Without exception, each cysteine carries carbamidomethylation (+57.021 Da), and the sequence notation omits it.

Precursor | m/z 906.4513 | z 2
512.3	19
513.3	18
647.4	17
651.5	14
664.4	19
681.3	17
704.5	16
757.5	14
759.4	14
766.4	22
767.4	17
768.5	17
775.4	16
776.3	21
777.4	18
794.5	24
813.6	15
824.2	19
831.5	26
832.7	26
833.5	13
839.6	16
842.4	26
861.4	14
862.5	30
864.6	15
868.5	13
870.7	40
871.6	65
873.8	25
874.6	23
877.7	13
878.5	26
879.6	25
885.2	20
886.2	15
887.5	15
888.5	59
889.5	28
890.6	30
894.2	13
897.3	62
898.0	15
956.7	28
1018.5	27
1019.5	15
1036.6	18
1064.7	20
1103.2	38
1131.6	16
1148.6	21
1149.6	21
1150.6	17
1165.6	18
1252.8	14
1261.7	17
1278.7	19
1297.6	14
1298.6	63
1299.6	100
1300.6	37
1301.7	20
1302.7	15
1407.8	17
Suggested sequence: QRDPLALIEELEQEE
Match probability: 99%
Other possibilities: none
Molecular formula: C77H126N20O30 | Calculated monoisotopic mass: 1810.8949 Da | Intensity explained: 26% | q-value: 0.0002 | Precursor neutral mass: 1810.888 Da | Specificity: one end was not made by the enzyme | Order not shown by the fragments: R2-A6, I8-E9, Q13-E15
Assigned peaks: 647.4 -> y(5) | 664.4 -> b(6)-NH3 | 681.3 -> b(6) | 776.3 -> y(6) | 794.5 -> b(7) | 842.4 -> y(14)++ | 890.6 -> b(8)-NH3 | 897.3 -> prec-H2O++ | 1018.5 -> y(8) | 1019.5 -> y(8) iso1 | 1036.6 -> b(9) | 1131.6 -> y(9) | 1148.6 -> b(10)-NH3 | 1165.6 -> b(10) | 1261.7 -> b(11)-NH3 | 1278.7 -> b(11) | 1297.6 -> y(11)-H2O | 1407.8 -> b(12)

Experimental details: Sample details: run type: standard; material: synthetic tryptic peptide pool. The peptide ions were fragmented by CID; the mass spectrometer was Orbitrap Fusion ETD. Fragment masses are of low resolution, good to about 0.5 m/z. Material: synthetic peptides.